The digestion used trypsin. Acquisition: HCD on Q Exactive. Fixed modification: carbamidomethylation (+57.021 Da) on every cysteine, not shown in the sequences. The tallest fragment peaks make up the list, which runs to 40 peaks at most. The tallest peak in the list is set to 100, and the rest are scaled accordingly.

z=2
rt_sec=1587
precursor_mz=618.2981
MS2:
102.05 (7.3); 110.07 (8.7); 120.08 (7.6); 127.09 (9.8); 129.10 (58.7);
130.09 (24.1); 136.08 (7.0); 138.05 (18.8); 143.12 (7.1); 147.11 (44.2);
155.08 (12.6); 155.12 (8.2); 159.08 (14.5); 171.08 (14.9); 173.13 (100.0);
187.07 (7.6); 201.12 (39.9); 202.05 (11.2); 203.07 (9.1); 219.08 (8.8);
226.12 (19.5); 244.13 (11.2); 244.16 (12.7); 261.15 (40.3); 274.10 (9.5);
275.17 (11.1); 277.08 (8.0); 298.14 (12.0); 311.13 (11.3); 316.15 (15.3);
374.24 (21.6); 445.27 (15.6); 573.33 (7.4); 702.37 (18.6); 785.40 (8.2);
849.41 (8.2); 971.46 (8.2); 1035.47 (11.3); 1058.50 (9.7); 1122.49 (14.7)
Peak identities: imm(E) 102.05, y1-H2O 129.10, y1-NH3 130.09, y1 147.11, internal-DA-CO 159.08, a2 173.13, internal-DA 187.07, b2 201.12, internal-SD 203.07, internal-AM[Oxidation] 219.08, y2-NH3 244.13, y2 261.15, internal-SDA 274.10, internal-M[Oxidation]E 277.08, b3-H2O 298.14, b3 316.15, y3 374.24, y4 445.27, y5 573.33, y6 702.37, y7 849.41, y9 1035.47, y10-CH4SO 1058.50, y10 1122.49
Call: ISDAM[Oxidation]EQALNK (prob. 0.99)
Mods: oxidation on M5; Chemical formula: C50H86N14O20S; Monoisotopic mass: 1234.5864 Da; Error: -3.8 ppm; Bonds covered: 10 of 10; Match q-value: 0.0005; Precursor neutral mass: 1234.582 Da; Order taken from the database: none